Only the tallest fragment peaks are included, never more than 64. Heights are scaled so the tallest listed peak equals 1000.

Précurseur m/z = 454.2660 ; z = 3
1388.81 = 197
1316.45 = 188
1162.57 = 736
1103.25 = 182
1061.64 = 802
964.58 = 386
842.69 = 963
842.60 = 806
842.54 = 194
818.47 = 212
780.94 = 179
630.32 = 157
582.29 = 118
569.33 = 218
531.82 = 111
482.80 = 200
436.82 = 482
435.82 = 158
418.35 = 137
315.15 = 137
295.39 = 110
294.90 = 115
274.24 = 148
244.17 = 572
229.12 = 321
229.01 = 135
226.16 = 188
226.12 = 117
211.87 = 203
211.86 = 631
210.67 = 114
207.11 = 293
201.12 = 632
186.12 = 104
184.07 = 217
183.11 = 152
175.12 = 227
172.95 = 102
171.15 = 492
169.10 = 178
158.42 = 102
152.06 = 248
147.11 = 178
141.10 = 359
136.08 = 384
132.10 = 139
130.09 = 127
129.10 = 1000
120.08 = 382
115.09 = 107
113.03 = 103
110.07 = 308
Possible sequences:
1. VEAPPAKVPEVPK | very strong, 99%
PTMs: none
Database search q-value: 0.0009
Species: Homo sapiens
Measured neutral mass: 1359.776 Da
Order taken from the database: V1-E2, P5-V8, P9-V11
Annotation:
129.10 → y1-18
130.09 → y1-17
147.11 → y1
201.12 → a2
226.16 → y2-18
229.12 → b2
244.17 → y2
482.80 → y9(2+)
569.33 → y5
964.58 → y9
1061.64 → y10

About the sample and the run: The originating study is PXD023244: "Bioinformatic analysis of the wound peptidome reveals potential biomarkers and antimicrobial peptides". Material from Homo sapiens was analysed. The study characterizes the low molecular weight peptidome of human wound fluids (sterile acute drainage fluid after mastectomy, and dressing fluid from non-infected and infected facial skin graft wounds) to find biomarkers and antimicrobial peptides. Wound fluid mixed with 8 M urea plus RapiGest, 30 kDa cut-off filtration, filtrate peptides analysed by C18 nanoLC-MS/MS on Orbitrap Fusion or Q Exactive HF-X, top-20 data-dependent acquisition, label free. Sample details: material: wound fluid; method: Q Exactive HF-X, label free, data-dependent acquisition. Sample preparation did not include digestion with a protease.